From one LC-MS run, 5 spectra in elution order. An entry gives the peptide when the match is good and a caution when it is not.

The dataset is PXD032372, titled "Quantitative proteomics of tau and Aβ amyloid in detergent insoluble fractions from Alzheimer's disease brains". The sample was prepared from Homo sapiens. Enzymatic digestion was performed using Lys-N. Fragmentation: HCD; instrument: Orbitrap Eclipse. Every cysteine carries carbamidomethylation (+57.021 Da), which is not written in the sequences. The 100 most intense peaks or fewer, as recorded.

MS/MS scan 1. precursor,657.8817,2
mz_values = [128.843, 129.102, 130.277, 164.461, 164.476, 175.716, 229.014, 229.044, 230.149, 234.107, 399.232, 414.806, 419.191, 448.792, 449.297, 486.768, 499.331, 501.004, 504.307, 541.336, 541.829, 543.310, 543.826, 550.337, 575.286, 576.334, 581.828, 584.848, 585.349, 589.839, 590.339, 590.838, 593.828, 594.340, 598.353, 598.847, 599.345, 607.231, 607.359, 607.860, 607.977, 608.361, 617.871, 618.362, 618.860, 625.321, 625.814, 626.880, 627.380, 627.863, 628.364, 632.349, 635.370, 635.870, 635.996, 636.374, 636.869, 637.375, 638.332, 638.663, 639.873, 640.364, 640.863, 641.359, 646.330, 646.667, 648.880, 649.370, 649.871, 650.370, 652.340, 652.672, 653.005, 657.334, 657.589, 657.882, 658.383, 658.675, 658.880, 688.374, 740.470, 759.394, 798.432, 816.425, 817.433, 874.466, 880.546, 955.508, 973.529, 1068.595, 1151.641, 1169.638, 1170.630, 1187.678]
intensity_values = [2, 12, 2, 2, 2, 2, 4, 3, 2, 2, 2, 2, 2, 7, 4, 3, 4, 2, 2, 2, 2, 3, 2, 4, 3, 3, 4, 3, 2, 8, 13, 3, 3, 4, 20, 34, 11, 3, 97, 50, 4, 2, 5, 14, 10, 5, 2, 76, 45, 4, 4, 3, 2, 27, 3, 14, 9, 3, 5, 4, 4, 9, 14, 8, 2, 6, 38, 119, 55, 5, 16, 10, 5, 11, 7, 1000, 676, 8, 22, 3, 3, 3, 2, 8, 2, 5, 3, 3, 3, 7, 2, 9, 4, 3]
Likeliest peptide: none found

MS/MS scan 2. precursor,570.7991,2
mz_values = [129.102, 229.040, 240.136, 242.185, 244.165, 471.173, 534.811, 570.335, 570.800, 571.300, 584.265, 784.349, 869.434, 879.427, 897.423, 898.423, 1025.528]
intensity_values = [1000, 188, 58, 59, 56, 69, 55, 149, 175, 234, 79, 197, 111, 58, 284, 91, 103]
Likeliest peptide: KGQPDEELKP
Match probability: 0.90
Also possible: none
Identified fragments: y2 244.17; b7 784.35; b8 897.42; b9 1025.53; b8-H2O 879.43; a8 869.43; prec^2 570.80; PDEE internal 471.17; prec^2 isotope 571.30; b8 isotope 898.42

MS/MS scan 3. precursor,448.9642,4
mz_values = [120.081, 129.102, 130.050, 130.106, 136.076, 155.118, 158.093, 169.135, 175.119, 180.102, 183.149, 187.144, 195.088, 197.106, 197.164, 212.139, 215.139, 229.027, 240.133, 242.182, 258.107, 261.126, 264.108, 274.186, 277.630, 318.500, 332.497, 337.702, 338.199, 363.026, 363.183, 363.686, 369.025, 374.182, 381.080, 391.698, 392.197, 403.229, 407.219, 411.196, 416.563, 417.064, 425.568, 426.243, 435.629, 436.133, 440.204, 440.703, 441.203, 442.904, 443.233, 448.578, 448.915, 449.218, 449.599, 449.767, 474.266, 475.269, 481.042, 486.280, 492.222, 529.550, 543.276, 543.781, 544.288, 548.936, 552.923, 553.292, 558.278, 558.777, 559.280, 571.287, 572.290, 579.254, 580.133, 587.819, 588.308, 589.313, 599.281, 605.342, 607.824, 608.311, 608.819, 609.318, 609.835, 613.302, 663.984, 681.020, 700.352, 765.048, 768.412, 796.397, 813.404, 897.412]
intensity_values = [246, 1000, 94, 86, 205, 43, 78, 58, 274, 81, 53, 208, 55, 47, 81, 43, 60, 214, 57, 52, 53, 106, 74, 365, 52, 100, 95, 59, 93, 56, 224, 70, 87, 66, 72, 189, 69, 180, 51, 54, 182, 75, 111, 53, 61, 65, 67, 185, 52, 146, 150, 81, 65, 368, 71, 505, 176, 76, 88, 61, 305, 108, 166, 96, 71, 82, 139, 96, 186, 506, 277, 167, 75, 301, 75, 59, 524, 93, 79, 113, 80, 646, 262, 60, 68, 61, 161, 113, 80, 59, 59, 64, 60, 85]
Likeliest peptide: KLEEAEKAADESERGM
Match probability: 0.90
Also possible: none
Identified fragments: y3 363.18; y4 492.22; y5 579.25; b2 242.18; b6 700.35; b10^2 543.28; b5-H2O 553.29; b11-NH3^2 599.28; b15-H2O^2 813.40; b10^2 isotope 543.78

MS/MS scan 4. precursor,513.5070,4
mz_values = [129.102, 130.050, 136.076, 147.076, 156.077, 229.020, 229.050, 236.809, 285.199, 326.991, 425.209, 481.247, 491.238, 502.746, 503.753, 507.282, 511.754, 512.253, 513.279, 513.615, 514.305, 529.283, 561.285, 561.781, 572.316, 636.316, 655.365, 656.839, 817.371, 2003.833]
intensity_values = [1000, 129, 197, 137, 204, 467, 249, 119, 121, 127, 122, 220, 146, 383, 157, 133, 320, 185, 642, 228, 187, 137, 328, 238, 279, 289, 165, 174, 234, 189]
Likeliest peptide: KKDDESNLVEEKSNM[Oxidation]IR
Match probability: 0.90
Also possible: none
Identified fragments: y5 636.32; y8^2 511.75; y9^2 561.29; b2^2 129.10; b7 817.37; y5-CH4SO 572.32; y8-H2O^2 502.75; y8^2 isotope 512.25; y9^2 isotope 561.78

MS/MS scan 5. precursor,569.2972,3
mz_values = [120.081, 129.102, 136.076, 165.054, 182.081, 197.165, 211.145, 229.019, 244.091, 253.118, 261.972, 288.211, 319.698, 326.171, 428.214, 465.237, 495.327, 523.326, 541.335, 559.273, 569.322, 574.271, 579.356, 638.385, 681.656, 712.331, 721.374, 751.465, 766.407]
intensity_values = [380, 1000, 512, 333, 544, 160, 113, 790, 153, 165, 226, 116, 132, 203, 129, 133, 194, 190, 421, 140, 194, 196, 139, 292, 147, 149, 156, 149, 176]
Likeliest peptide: KILADPLDQMKAEAY
Match probability: 0.90
Also possible: none
Identified fragments: y1 182.08; y2 253.12; y6 712.33; b5 541.34; b6 638.39; b6^2 319.70; b7 751.47; y10-H2O^2 574.27; b5-H2O 523.33; DPL internal 326.17; immonium Y 136.08